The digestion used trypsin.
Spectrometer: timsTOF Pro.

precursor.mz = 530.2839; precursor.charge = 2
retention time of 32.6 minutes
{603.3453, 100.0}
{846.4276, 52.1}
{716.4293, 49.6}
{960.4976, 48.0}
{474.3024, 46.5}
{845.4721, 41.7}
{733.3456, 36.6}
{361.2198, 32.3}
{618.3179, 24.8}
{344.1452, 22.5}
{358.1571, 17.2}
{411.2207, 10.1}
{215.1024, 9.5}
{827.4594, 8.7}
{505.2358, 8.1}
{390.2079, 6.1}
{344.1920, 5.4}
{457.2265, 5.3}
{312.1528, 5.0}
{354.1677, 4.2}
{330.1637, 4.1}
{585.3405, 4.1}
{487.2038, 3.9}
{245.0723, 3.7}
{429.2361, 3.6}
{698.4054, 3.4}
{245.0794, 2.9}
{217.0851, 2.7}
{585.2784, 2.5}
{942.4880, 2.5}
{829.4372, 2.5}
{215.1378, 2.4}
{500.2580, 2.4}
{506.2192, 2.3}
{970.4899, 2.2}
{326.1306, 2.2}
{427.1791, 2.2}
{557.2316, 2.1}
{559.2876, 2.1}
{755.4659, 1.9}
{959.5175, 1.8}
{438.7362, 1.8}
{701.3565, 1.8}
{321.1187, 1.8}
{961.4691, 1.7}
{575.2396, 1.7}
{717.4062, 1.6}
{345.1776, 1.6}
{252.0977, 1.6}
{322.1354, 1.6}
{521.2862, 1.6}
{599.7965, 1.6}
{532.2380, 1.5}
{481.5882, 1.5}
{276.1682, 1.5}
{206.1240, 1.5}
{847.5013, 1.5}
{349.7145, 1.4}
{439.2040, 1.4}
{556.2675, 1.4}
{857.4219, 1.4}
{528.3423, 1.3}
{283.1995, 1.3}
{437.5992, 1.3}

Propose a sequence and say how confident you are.
#1 VDELELSVR, 0.90

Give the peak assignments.
215.1024 [b2+]; 312.1528 [internal ELS-H2O]; 326.1306 [b3-H2O+]; 330.1637 [internal ELS]; 344.1452 [b3+]; 344.1920 [y3-NH3+]; 349.7145 [y6-H2O++]; 361.2198 [y3+]; 429.2361 [a4+]; 457.2265 [b4+]; 474.3024 [y4+]; 487.2038 [internal DELE]; 521.2862 [precursor-H2O++]; 585.3405 [y5-H2O+]; 603.3453 [y5+]; 716.4293 [y6+]; 827.4594 [y7-H2O+]; 845.4721 [y7+]; 942.4880 [y8-H2O+]; 960.4976 [y8+]
Looks chimeric with: TLLDIDNTR, charge 2, m/z 530.78; its peaks: 215.1378 [b2+]; 276.1682 [y2+]; 390.2079 [y3+]; 505.2358 [y4+]; 618.3179 [y5+]; 733.3456 [y6+]; 846.4276 [y7+]; 959.5175 [y8+]